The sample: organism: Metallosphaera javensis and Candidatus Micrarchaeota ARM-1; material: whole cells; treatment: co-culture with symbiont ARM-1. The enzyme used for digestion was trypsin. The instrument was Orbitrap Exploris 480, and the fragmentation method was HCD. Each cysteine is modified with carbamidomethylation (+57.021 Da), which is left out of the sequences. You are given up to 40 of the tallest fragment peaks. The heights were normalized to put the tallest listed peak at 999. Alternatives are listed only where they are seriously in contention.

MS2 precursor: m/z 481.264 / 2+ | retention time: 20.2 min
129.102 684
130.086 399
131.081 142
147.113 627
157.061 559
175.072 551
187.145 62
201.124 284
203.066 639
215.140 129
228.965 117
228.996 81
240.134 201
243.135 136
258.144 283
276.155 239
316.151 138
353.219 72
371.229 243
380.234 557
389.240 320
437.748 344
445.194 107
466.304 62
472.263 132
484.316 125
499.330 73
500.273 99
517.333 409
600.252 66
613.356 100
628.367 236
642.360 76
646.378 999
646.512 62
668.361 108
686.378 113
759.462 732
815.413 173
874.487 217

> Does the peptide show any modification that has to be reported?
No, none to report.

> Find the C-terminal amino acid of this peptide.
Lysine (K)

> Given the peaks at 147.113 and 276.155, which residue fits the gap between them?
The residue mass of glutamate (E) is 129.043, which matches the gap of 129.042.

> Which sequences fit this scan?
SDIEKLEK (prob. 0.99)

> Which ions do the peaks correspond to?
129.102 [y1-H2O] | 130.086 [y1-NH3] | 147.113 [y1] | 175.072 [a2] | 203.066 [b2] | 215.140 [int. IE-CO] | 243.135 [int. IE] | 258.144 [y2-H2O] | 276.155 [y2] | 316.151 [b3] | 371.229 [y3-H2O] | 380.234 [y6++] | 389.240 [y3] | 437.748 [y7++] | 445.194 [b4] | 472.263 [p-H2O++] | 484.316 [int. IEKL] | 500.273 [int. EKLE] | 517.333 [y4] | 628.367 [y5-H2O] | 646.378 [y5] | 668.361 [b6-H2O] | 686.378 [b6] | 759.462 [y6] | 815.413 [b7] | 874.487 [y7]

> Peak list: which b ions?
b2, b3, b4, b6 and b7.